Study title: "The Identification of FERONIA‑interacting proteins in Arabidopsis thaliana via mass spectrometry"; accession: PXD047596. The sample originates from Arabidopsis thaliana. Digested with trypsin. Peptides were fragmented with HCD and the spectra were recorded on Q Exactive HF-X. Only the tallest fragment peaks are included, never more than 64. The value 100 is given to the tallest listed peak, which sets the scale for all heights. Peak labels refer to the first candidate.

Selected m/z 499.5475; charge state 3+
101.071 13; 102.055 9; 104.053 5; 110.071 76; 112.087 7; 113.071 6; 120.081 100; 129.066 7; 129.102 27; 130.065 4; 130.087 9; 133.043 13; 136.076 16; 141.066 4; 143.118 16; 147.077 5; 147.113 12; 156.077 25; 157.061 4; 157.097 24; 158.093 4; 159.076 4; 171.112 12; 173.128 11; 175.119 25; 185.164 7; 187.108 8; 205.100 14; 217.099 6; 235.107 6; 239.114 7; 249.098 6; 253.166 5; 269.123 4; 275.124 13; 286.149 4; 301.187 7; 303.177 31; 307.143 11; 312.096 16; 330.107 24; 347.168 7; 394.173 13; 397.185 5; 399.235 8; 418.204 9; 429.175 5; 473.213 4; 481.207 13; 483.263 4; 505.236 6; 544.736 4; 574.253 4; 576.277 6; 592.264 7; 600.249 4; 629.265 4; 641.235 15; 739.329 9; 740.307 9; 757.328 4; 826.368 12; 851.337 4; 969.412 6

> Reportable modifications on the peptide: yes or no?
Yes - carbamidomethylation on C8 and carbamidomethylation on C11.

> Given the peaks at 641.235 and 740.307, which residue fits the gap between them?
The gap equals 99.072 and corresponds to valine (V), which has a residue mass of 99.068.

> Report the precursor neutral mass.
By the relation M = (m/z − 1.00728) × 3, M is 1495.621 Da.

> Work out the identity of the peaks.
147.11 = y1, 307.14 = y2, 394.17 = y3, 481.21 = y4, 641.24 = y5, 740.31 = y6, 969.41 = y8, 629.27 = b5, 757.33 = b6, 129.10 = y1-H2O, 130.09 = y1-NH3, 851.34 = y7-NH3, 544.74 = y9-H2O²⁺, 235.11 = a2, 101.07 = imm. Q, 110.07 = imm. H, 120.08 = imm. F, 133.04 = imm. C(cam)

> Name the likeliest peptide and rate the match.
FDQHTQVC[Carbamidomethyl]SSC[Carbamidomethyl]K - 99%

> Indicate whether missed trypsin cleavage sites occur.
No.

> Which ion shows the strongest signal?
The peak at m/z 120.081 comes from imm. F, that is, the immonium ion of phenylalanine.

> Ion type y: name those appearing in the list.
y1, y2, y3, y4, y5, y6 and y8.